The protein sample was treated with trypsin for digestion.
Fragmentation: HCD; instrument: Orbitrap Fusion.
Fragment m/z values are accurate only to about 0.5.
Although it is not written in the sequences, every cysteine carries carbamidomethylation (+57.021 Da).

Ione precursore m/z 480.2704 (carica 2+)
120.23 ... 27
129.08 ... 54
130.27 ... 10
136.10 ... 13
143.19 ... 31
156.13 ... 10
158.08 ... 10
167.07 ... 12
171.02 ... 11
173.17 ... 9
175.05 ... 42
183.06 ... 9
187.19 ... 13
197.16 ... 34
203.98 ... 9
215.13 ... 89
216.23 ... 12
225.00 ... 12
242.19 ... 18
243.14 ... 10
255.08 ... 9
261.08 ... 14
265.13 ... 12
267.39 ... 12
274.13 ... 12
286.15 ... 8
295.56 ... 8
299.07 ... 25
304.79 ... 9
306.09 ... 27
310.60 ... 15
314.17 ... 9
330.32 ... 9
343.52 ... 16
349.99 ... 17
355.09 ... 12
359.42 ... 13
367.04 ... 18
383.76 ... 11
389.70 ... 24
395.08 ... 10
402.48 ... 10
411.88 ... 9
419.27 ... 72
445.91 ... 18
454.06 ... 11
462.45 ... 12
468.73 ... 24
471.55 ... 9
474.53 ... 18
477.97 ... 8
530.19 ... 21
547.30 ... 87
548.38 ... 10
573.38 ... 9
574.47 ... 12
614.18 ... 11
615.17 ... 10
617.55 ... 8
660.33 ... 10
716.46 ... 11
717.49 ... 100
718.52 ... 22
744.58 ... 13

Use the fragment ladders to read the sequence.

Neutral precursor mass: 958.526 Da, from m/z 480.2704 at charge 2+.

y ions, from the C-terminus, starting at water plus a proton (19.018):
y1 175.05: +156.03 = R
y2 306.09: +131.04 = M
y3 419.27: +113.18 = L/I
y4 547.30: +128.03 = K/Q
y5 660.33: +113.03 = L/I
y6 717.49: +57.16 = G
Subtract the last y ion from the whole peptide (MH+): 242.04 = a gap, perhaps E + L/I, or K/Q + N

Reading, N- to C-terminus: [gap 242.04]GL(K/Q)LMR (unresolved stretches are given as masses). Mass does not tell L from I, so L stands for either.

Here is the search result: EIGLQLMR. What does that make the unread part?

EI weighs 242.127, for the gap of 242.04.
Total: 958.527 Da calculated, 958.526 Da from the precursor.

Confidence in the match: 99%
Fragment ions: 175.05 y1 | 306.09 y2 | 419.27 y3 | 547.30 y4 | 660.33 y5 | 717.49 y6 | 359.42 y6^2+ | 215.13 a2 | 471.55 prec-H2O^2+ | 548.38 y4 isotope | 718.52 y6 isotope